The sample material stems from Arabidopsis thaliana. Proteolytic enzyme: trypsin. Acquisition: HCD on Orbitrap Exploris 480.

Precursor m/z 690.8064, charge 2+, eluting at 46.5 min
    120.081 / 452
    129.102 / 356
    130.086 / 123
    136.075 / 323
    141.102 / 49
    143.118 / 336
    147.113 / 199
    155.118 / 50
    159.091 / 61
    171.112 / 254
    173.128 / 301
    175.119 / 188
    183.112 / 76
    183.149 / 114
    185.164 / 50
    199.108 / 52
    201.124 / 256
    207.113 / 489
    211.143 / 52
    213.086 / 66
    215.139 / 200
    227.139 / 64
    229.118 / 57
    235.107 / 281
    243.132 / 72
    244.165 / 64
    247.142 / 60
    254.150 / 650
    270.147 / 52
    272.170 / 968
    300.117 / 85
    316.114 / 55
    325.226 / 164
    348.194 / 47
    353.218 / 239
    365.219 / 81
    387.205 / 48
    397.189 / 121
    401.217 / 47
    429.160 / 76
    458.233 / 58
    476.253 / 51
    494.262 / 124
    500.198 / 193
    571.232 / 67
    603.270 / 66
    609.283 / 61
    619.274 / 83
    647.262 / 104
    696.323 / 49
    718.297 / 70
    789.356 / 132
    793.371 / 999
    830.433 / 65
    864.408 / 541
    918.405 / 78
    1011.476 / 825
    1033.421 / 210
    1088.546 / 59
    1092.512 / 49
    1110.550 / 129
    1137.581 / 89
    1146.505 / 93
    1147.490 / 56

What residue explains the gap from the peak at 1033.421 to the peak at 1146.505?
The spacing comes out at 113.084. That corresponds to leucine or isoleucine (L/I), residue mass 113.084.

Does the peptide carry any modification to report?
No, there is none to report.

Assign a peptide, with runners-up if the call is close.
SFLDEWESDPR, very strong

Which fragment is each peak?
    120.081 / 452 [immonium F]
    129.102 / 356 [none]
    130.086 / 123 [none]
    136.075 / 323 [none]
    141.102 / 49 [none]
    143.118 / 336 [none]
    147.113 / 199 [none]
    155.118 / 50 [none]
    159.091 / 61 [immonium W]
    171.112 / 254 [none]
    173.128 / 301 [none]
    175.119 / 188 [y1]
    183.112 / 76 [none]
    183.149 / 114 [none]
    185.164 / 50 [none]
    199.108 / 52 [none]
    201.124 / 256 [none]
    207.113 / 489 [a2]
    211.143 / 52 [none]
    213.086 / 66 [none]
    215.139 / 200 [none]
    227.139 / 64 [none]
    229.118 / 57 [none]
    235.107 / 281 [b2]
    243.132 / 72 [none]
    244.165 / 64 [none]
    247.142 / 60 [none]
    254.150 / 650 [none]
    270.147 / 52 [none]
    272.170 / 968 [y2]
    300.117 / 85 [internal SDP]
    316.114 / 55 [none]
    325.226 / 164 [none]
    348.194 / 47 [b3]
    353.218 / 239 [none]
    365.219 / 81 [none]
    387.205 / 48 [y3]
    397.189 / 121 [none]
    401.217 / 47 [none]
    429.160 / 76 [internal ESDP]
    458.233 / 58 [none]
    476.253 / 51 [none]
    494.262 / 124 [none]
    500.198 / 193 [none]
    571.232 / 67 [none]
    603.270 / 66 [y5]
    609.283 / 61 [none]
    619.274 / 83 [none]
    647.262 / 104 [none]
    696.323 / 49 [none]
    718.297 / 70 [none]
    789.356 / 132 [y6]
    793.371 / 999 [none]
    830.433 / 65 [none]
    864.408 / 541 [none]
    918.405 / 78 [y7]
    1011.476 / 825 [none]
    1033.421 / 210 [y8]
    1088.546 / 59 [none]
    1092.512 / 49 [none]
    1110.550 / 129 [none]
    1137.581 / 89 [none]
    1146.505 / 93 [y9]
    1147.490 / 56 [none]
Likely co-fragmented peptide: GLTVFAPSDEAFK, charge 2, m/z 691.35; its peaks: y1 (147.11) | b2 (171.11) | y3 (365.22) | y4 (494.26) | y5 (609.28) | y6 (696.32) | y7 (793.37) | y8 (864.41) | y9 (1011.48) | y10 (1110.55)